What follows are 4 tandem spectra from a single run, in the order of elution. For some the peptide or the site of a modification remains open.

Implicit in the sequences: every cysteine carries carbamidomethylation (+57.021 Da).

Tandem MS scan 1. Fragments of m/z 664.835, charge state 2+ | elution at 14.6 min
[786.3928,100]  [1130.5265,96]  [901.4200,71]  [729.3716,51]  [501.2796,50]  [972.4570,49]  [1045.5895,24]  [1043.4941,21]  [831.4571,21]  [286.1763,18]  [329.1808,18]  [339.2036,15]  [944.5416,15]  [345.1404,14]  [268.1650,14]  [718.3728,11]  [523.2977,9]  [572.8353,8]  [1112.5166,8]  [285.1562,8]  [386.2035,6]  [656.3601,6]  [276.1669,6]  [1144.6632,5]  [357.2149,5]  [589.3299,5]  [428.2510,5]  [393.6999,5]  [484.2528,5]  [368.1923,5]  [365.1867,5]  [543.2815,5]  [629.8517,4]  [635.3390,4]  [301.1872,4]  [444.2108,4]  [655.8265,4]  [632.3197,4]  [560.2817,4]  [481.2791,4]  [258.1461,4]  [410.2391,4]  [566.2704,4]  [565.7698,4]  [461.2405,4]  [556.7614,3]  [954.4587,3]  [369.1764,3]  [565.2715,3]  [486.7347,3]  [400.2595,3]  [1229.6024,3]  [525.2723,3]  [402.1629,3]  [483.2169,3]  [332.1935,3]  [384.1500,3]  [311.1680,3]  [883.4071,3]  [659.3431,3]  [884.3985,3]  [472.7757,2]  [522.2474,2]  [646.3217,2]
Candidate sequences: unassigned
Several fragments fit a peptide of similar m/z: ANVTLLEKENAK/2 at m/z 665.37, with b3 = 285.16 | y3 = 332.19 | b4 = 386.20 | y5 = 589.33 | y6 = 718.37 | y7 = 831.46 | y8 = 944.54 | y9 = 1045.59 | y10 = 1144.66

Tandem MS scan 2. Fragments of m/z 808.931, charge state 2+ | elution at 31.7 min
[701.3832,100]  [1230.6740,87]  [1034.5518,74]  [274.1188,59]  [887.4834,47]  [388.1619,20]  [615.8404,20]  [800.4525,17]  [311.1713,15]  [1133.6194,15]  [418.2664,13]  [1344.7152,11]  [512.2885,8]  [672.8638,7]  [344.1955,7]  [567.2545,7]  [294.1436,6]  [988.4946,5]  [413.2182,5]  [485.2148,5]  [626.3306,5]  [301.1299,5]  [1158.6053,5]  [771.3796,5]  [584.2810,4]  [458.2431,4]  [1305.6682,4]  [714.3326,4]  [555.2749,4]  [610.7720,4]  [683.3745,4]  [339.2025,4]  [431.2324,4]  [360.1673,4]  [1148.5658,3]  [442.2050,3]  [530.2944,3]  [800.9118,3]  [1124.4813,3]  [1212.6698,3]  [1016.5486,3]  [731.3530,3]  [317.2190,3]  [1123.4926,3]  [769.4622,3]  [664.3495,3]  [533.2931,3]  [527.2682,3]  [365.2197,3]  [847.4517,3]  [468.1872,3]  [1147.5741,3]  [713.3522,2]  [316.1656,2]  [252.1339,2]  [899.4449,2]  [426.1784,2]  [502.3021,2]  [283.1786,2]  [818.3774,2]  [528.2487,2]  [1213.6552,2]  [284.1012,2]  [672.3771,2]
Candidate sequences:
1) TPLFGLGCVAGAAGVAR (about even, 55%)
Interpreted peaks: y8 = 672.38 | y11 = 988.49 | y13 = 1158.61 | y14 = 1305.67

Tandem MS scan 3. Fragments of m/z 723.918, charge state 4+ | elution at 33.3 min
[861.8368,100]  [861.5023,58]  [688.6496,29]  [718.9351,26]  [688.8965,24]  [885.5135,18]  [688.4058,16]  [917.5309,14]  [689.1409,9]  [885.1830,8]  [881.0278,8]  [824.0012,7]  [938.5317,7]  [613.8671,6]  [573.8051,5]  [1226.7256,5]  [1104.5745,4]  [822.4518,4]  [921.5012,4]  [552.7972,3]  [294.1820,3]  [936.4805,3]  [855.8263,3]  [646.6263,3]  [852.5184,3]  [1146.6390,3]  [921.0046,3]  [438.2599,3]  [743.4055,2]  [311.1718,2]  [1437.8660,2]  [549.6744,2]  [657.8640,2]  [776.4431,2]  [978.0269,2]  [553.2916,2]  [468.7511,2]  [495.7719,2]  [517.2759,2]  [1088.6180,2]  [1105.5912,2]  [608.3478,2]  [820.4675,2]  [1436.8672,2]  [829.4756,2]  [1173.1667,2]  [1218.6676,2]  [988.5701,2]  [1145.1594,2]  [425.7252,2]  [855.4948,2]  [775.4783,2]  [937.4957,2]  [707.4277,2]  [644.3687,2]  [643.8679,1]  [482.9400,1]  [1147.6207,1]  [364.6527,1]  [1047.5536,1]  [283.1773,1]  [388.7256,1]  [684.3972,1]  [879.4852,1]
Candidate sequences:
1) AAPAPARPSVVDGGPLPIPQRPVLELFK (highly likely, 90%)
Calculated monoisotopic mass: 2891.6385 Da; Matched intensity: 62%
Interpreted peaks: a4 = 283.18 | y2 = 294.18 | b4 = 311.17 | y14^3 = 549.67 | y10^2 = 613.87 | y12^2 = 718.94 | y13^2 = 775.48 | y14^2 = 824.00 | b25^3 = 829.48 | y15^2 = 852.52 | y24^3 = 861.50 | y24^3 isotope = 861.84 | y16^2 = 881.03 | y25^3 = 885.18 | y25^3 isotope = 885.51 | y26^3 = 917.53 | y17^2 = 938.53 | y10 = 1226.73 | y12 = 1436.87 | y12 isotope = 1437.87

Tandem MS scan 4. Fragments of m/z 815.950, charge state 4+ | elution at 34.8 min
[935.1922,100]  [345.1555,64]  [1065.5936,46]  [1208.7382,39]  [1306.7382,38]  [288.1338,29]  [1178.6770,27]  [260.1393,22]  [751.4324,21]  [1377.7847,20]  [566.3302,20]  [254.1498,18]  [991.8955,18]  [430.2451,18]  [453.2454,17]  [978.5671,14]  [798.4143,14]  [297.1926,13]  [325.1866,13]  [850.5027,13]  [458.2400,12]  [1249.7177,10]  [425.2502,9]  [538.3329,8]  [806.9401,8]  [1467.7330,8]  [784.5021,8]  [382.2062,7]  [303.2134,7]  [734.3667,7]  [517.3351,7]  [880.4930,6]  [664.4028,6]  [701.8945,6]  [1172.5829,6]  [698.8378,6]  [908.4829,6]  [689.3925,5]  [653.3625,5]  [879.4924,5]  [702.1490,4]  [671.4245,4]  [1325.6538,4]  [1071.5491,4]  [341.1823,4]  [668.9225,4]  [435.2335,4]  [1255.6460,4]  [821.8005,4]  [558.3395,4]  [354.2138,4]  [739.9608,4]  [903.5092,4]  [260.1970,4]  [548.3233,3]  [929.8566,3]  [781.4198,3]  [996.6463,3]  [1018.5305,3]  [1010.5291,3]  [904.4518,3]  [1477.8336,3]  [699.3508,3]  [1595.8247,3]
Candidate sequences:
1) TWGIPAATPYRPENLDAAKPDLVIIGNVIR (highly likely, 90%)
Calculated monoisotopic mass: 3259.7717 Da; Matched intensity: 46%
Interpreted peaks: a2 = 260.14 | b2 = 288.13 | internal AKP = 297.19 | internal KPD = 341.18 | b3 = 345.16 | a4 = 430.25 | b4 = 458.24 | y5 = 558.34 | y12^2 = 668.92 | y6 = 671.42 | y14^2 = 739.96 | y7 = 784.50 | b8 = 798.41 | y22^3 = 821.80 | y26^3 = 935.19 | y28^3 = 991.90 | y9 = 996.65 | b19-NH3^2 = 1018.53 | y11 = 1208.74

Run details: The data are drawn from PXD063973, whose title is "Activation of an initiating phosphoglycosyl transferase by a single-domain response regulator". The specimen is from Myxococcus xanthus DK 1622. The sample: strain: DK1622 background; material: cells. The proteins had been digested by trypsin. Peptides were fragmented with HCD and the spectra were recorded on Orbitrap Exploris 480.